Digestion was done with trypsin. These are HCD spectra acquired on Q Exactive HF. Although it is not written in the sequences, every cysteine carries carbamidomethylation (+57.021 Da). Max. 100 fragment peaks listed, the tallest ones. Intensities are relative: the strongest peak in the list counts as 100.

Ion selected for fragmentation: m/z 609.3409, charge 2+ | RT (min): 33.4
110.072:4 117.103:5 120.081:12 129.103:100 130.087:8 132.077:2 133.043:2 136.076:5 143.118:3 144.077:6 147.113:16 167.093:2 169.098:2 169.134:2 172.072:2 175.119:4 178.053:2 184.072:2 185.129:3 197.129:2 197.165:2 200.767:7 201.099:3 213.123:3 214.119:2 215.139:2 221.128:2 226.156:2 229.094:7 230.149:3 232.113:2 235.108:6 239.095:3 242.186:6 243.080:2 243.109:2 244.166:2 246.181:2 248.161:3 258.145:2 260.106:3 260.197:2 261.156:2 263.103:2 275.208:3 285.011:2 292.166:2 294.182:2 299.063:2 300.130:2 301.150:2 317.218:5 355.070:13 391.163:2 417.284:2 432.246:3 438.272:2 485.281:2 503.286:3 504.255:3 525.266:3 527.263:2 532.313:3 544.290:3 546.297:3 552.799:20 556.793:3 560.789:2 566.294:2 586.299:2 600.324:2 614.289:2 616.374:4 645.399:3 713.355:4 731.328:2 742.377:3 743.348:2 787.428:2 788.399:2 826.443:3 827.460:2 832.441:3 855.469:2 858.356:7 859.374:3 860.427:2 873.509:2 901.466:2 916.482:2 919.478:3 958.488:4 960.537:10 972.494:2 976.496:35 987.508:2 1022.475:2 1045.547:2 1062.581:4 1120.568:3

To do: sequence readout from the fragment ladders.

From precursor m/z 609.3409 and charge 2+, the neutral mass comes to 1216.667 Da.

Beginning at water plus a proton (19.018), read the y ions from the C-terminus:
y1 147.113: +128.095 = K
y2 246.181: +99.068 = V
y3 317.218: +71.037 = A
y4 432.246: +115.028 = D
y5 503.286: +71.040 = A
y6 616.374: +113.088 = L/I
y8 832.441: +216.067 = a gap that could be D + T, or E + S
y9 919.478: +87.037 = S
y10 976.496: +57.018 = G
Difference between MH+ and the last y ion: 241.18 = a gap that could be K + L/I

The b ions, taken from the N-terminus, build up from a proton (1.007):
b2 242.186: +241.179 = a gap that could be K + L/I
b 901.466: +659.280 = an unresolved gap
b 972.494: +71.028 = A
MH+ minus water minus the last b ion: 227.17 = a gap that could be K + V

The steps fix (241.179 Da)GS(216.067 Da)LADAVK, where a mass stands for residues that they leave open. L = Leu or Ile.

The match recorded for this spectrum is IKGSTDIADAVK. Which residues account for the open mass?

The gap of 241.179 is IK, calculated 241.179.
The gap of 216.067 is TD, calculated 216.075.
The whole peptide comes to 1216.666 Da, against 1216.667 measured.

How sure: firm, 99%
Matched peaks:
147.113 → y1
246.181 → y2
317.218 → y3
432.246 → y4
503.286 → y5
616.374 → y6
832.441 → y8
919.478 → y9
976.496 → y10
552.799 → y11²⁺
242.186 → b2
901.466 → b9
972.494 → b10
129.103 → y1-H2O
130.087 → y1-NH3
958.488 → y10-H2O
544.290 → y11-NH3²⁺